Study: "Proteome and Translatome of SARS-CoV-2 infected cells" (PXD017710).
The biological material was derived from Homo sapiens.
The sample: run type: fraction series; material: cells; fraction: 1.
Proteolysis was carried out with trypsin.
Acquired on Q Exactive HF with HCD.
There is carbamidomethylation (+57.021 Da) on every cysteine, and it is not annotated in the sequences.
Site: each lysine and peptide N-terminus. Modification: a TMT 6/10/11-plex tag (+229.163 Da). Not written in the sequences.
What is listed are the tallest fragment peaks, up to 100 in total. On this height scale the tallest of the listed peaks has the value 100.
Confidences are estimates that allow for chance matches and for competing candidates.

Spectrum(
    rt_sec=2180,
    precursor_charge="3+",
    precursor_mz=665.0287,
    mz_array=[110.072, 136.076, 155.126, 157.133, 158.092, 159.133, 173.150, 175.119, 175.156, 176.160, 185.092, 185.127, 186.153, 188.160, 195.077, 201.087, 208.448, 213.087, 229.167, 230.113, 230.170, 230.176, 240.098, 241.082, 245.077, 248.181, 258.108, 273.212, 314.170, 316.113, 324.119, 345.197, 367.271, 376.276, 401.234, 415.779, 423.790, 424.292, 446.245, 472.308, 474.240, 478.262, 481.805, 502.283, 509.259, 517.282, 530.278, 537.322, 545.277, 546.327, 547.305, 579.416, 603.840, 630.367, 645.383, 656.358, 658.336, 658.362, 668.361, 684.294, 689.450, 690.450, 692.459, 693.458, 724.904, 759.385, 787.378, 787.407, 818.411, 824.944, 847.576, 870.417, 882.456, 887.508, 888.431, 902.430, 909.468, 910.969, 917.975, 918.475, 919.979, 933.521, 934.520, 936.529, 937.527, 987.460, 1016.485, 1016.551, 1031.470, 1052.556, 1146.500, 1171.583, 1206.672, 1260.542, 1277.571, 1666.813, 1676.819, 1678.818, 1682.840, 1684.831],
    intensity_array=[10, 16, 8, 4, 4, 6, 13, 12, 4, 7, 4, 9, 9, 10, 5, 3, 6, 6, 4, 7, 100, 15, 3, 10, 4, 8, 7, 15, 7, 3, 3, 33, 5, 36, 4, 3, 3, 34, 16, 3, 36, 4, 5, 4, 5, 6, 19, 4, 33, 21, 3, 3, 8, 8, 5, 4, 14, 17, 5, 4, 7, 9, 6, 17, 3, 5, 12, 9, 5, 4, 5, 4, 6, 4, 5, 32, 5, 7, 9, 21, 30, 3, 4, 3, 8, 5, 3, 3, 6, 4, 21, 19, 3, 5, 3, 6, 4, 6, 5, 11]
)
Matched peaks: y1 376.276; y2²⁺ 367.271; y3 847.576; y3²⁺ 424.292; y4²⁺ 481.805; y5²⁺ 546.327; y6 1206.672; y6²⁺ 603.840; y7²⁺ 668.361; y8²⁺ 724.904; y10²⁺ 824.944; b1 345.197; b2 474.240; b3 545.277; b4 658.362; b5 787.407; b6 902.430; b7 1031.470; b8 1146.500; b9 1260.542; y3-NH3²⁺ 415.779; y5-H2O²⁺ 537.322; a2 446.245; a3 517.282; a4 630.367; internal EAL 314.170; intact tag 230.170
Shortlist:
* DEALEDEDNKK - high
Mods: only the fixed ones | Formula: C76[13C]12H144N17[15N]3O31 | Error: +1.1 ppm | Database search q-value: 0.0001 | Source protein: Eukaryotic translation initiation factor 2 subunit 2 (EIF2S2, P20042) | Protein positions: 143-153